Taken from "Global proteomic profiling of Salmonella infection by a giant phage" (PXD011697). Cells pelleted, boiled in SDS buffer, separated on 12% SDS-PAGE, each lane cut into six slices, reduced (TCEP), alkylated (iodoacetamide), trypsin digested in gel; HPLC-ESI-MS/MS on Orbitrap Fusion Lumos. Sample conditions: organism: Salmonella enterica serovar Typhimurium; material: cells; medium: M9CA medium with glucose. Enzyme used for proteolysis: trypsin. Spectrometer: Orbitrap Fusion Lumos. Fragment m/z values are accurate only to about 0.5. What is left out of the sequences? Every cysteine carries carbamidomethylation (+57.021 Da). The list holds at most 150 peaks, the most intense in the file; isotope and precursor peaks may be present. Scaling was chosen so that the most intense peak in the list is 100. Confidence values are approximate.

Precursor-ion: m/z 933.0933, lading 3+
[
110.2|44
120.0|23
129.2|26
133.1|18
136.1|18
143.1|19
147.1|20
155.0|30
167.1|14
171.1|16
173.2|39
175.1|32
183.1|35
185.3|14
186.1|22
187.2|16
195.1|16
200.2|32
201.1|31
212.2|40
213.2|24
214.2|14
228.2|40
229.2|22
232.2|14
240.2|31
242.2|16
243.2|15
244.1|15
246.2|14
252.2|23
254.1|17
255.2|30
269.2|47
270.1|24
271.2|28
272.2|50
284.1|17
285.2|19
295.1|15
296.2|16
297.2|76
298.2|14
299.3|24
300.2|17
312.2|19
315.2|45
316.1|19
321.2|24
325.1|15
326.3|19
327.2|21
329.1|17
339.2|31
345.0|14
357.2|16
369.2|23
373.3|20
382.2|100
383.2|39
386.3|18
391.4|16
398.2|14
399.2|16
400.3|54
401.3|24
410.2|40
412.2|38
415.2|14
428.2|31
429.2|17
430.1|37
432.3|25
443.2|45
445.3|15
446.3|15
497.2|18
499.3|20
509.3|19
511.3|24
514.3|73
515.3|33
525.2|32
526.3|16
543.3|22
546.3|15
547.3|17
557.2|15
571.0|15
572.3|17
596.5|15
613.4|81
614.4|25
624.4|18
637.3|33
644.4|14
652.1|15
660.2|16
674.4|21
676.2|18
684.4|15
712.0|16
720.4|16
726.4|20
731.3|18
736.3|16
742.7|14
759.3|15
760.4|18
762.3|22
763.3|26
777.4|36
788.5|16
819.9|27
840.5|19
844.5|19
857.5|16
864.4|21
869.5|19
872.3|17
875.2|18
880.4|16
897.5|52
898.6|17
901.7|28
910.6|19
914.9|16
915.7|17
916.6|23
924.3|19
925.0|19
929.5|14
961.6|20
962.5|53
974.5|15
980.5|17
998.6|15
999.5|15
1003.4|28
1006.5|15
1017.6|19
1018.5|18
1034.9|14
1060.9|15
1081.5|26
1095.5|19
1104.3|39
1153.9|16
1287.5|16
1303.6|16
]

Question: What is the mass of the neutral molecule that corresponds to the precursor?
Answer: Neutral mass = 3 × (m/z − 1.00728) = 2796.258 Da.

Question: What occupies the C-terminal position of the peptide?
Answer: R, that is, arginine.

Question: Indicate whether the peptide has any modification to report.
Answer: Yep: oxidation on M16 and oxidation on M17.

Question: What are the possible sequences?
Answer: EAGGIVSDFTGGHNYM[Oxidation]M[Oxidation]TGNIVAGNPR
Probability: 0.99

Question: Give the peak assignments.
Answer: 613.4 [y6]; 297.2 [b4-H2O]; 514.3 [y5]; 897.5 [y9]; 272.2 [y2]; 315.2 [b4]; 443.2 [y4]; 110.2 [imm H]; 410.2 [b5-H2O]; 173.2 [a2]; 183.1 [b2-H2O]; 515.3 [y5 13C]; 175.1 [y1]; 428.2 [b5]; 240.2 [b3-H2O]; 369.2 [y3-NH3]; 120.0 [imm F]; 726.4 [y7]; 961.6 [y18++]; 840.5 [y8]; 509.3 [b6-H2O]; 497.2 [y5-NH3]; 136.1 [imm Y]; 386.3 [y3]; 980.5 [y10-H2O]; 898.6 [y9 13C]; 998.6 [y10]; 1034.9 [y19++]

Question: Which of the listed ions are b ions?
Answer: b4 and b5.

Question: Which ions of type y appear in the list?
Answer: y1, y2, y3, y4, y5, y6, y7, y8, y9, y10, y18 and y19.